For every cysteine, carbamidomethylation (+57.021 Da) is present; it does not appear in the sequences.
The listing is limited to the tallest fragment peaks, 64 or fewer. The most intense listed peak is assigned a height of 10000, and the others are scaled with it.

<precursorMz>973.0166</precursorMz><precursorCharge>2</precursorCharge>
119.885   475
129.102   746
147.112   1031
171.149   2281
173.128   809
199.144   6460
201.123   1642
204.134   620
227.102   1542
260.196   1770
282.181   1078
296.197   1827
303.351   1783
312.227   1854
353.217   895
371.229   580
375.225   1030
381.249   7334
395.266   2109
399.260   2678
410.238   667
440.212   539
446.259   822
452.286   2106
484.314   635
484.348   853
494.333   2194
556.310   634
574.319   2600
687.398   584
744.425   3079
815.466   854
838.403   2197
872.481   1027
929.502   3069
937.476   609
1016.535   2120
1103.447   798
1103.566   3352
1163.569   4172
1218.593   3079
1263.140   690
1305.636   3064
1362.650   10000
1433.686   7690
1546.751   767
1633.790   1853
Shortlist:
1) VVLSIAGSDSSGGAGIQADLK, probability 99%
PTMs: none
Chemical formula: C82H141N23O31
Theoretical neutral mass: 1944.0164 Da
Mass error: +1.2 ppm
Share of listed intensity explained: 75%
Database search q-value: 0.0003
Neutral mass: 1944.019 Da
Order not fixed by the main ion series: none
Identified fragments: y_15 (1362.65), y_16 (1433.69), b_4-H2O (381.25), b_2 (199.14), y_12 (1103.57), y_7 (744.43), y_13 (1218.59), b_10 (929.50), y_14 (1305.64), b_4 (399.26), y_5 (574.32), a_2 (171.15), b_5-H2O (494.33), b_11 (1016.54), b_3 (312.23), y_18 (1633.79), y_2 (260.20), internal LS (201.12), y_1 (147.11), y_3 (375.23), y_9 (872.48), y_8 (815.47), y_4 (446.26), internal LS-CO (173.13), y_17 (1546.75), y_1-H2O (129.10), y_5-H2O (556.31), y_6 (687.40)

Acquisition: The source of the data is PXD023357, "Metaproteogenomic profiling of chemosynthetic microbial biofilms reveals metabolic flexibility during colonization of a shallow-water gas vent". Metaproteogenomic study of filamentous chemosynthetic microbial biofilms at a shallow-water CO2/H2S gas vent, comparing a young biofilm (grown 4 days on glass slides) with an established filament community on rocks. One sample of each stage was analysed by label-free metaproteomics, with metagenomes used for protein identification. Sample details: organism: microbial mat metagenome (Epsilon- and Gammaproteobacteria); material: filamentous microbial biofilm; setting: shallow-water marine gas vent, about 3 m depth; extract: total protein, Laemmli buffer and urea, in-gel trypsin digest; method: label-free nanoLC-MS/MS, C18, Q Exactive HF, data-dependent acquisition. Digestion: trypsin.